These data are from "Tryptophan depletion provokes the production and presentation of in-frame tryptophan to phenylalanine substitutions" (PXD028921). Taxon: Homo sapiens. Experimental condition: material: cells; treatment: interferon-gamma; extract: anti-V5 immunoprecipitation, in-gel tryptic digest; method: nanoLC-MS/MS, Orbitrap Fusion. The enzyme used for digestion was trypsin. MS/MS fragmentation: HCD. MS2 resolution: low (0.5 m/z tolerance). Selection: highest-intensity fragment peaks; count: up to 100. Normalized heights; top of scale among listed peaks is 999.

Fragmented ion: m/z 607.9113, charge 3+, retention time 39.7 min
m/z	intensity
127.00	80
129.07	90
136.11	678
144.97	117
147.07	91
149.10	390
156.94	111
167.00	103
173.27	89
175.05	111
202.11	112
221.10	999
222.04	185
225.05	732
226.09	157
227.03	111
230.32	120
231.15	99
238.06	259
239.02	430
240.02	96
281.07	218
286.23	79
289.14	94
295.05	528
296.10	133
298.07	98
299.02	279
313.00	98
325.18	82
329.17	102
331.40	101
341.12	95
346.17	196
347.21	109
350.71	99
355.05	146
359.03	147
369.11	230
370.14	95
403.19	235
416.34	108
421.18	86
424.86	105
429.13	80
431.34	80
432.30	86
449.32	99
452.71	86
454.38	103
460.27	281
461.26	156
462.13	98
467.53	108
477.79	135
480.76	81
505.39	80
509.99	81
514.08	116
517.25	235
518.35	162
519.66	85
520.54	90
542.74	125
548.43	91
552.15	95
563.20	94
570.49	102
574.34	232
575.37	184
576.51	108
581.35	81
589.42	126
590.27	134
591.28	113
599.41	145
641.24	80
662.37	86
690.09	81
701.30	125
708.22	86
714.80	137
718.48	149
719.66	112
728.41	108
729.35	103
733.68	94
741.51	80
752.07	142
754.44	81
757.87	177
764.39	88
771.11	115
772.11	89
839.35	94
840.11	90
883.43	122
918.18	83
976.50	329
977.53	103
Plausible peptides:
  SGGSSYGSGGGSYGSGGGGGGGR 0.90
Formula: C70H104N26O32; Theoretical neutral mass: 1820.7310 Da; Precursor mass error: -10.4 ppm; Matched intensity: 18%; Species: Homo sapiens; Precursor neutral mass: 1820.712 Da; Peptide ends: one end was not made by the enzyme
Peak identities: immonium Y 136.11, y6 460.27, y7 517.25, y5 403.19, y8 574.34, y4 346.17, y10-NH3 or b18-H2O^2 701.30, b3 202.11, y1 175.05, y15^2 570.49, y4-NH3 329.17, y3 or b4 289.14, y21^2 839.35, b14^2 581.35, b2-H2O 127.00